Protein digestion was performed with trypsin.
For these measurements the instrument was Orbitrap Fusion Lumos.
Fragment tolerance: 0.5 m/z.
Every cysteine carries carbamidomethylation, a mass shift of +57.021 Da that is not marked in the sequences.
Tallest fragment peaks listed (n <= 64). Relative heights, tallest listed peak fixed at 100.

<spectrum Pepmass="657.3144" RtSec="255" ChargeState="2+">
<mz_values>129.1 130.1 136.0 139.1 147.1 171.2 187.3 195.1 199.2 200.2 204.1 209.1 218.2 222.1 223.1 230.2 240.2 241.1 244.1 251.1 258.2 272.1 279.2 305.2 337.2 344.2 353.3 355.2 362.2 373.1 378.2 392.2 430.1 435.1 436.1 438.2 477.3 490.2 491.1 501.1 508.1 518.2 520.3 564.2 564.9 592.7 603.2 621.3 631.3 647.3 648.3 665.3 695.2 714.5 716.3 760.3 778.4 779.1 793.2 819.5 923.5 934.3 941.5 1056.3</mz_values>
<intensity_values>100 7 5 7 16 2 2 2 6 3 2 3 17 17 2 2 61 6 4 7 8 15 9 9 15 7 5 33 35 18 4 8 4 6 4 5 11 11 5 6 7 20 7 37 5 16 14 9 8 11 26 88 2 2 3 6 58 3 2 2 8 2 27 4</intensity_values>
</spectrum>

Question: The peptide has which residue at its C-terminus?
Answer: Lysine (K)

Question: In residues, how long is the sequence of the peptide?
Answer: The peptide has 12 residues.

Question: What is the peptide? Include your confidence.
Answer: EKDYLTSDGSAK
Reliability: 99%

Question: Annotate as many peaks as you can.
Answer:
ion	m/z
y1-H2O	129.1
Imm-Y	136.0
y1	147.1
y2	218.2
a2	230.2
b2-H2O	240.2
b2	258.2
y3	305.2
y4-H2O	344.2
b3-H2O	355.2
y4	362.2
b3	373.1
y5	477.3
b4-H2O	518.2
y6	564.2
y11++	592.7
a5	621.3
b5-H2O	631.3
y7-H2O	647.3
prec-H2O++	648.3
y7	665.3
y8-H2O	760.3
y8	778.4
b7-H2O	819.5
y9-H2O	923.5
y9	941.5

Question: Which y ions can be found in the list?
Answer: y1, y2, y3, y4, y5, y6, y7, y8, y9 and y11.